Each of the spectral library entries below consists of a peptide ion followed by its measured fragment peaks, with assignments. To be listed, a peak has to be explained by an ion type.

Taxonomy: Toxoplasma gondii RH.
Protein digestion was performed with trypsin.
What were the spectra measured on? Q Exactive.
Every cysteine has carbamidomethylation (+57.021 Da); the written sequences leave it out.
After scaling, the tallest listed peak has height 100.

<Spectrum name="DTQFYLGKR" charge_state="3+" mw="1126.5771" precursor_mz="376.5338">
<mzs>84.04 84.08 86.10 88.04 101.07 120.08 136.08 158.09 175.12 180.62 186.12 189.09 199.07 217.08 237.16 283.14 303.22 311.14 318.70 327.13 343.21 360.24 392.23 447.75 456.29 473.32 636.38 783.45</mzs>
<intensities>27 12 70 39 21 44 100 3 49 4 8 47 13 11 8 19 3 4 14 6 4 85 7 24 3 74 45 8</intensities>
<ann>"immonium Q-17" "immonium K-17" "immonium L/I" "a1" "immonium Q" "immonium F" "immonium Y" "y1-17" "y1" "y3^2" "internal GK" "a2" "b2-18" "b2" "y4^2" "internal FY-28" "y2" "internal FY" "y5^2" "b3-18" "y3-17" "y3" "y6^2" "y7-17^2" "y4-17" "y4" "y5" "y6"</ann>
</Spectrum>
P(correct): 99%

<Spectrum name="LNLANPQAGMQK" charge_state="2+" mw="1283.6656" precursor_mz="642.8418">
<mzs>101.07 129.10 130.09 147.11 200.14 211.11 228.13 258.15 297.16 299.17 341.22 380.20 463.23 485.22 534.27 759.38 873.43 944.47 1057.55</mzs>
<intensities>7 17 6 8 17 17 100 7 6 13 22 6 17 6 25 63 18 16 7</intensities>
<ann>"immonium Q" "y1-18" "y1-17" "y1" "a2" "b2-17" "b2" "y2-17" "internal PQA" "internal NLA" "b3" "y7^2" "y4" "internal PQAGM" "y5" "y7" "y8" "y9" "y10"</ann>
</Spectrum>
P(correct): 99%